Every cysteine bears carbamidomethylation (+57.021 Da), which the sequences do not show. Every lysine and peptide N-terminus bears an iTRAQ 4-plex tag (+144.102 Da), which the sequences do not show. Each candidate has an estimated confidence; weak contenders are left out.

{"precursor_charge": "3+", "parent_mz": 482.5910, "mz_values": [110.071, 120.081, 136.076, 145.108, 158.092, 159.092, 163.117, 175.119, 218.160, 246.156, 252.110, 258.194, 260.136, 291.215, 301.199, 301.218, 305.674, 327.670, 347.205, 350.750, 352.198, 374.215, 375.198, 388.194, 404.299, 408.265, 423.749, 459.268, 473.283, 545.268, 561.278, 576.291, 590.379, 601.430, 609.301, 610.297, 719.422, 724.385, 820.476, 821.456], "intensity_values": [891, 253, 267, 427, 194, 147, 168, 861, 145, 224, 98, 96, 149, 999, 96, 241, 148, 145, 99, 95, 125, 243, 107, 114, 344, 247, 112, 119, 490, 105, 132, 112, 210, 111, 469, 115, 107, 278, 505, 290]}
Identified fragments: y1 (175.119); y3 (374.215); y4 (473.283); y5²⁺ (305.674); y7 (724.385); b1 (246.156); b2 (347.205); b4 (609.301); y1-NH3 (158.092); a1 (218.160); internal GGH (252.110); H immonium (110.071); F immonium (120.081); whole tag (145.108)
Proposed peptide: TTFDLGGHVQAR, probability 99%
Modified residues: only the fixed ones
Formula: C60[13C]3H100N19[15N]O19
Monoisotopic mass: 1444.7545 Da
Mass error: -2.3 ppm
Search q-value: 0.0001
Observed mass: 1444.751 Da

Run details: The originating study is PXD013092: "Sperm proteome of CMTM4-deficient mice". Taxonomy: Mus musculus. Sample details: material: sperm; itraq mix: Cmtm4 knockout and wild type. The protein sample was treated with trypsin for digestion. MS used: Q Exactive.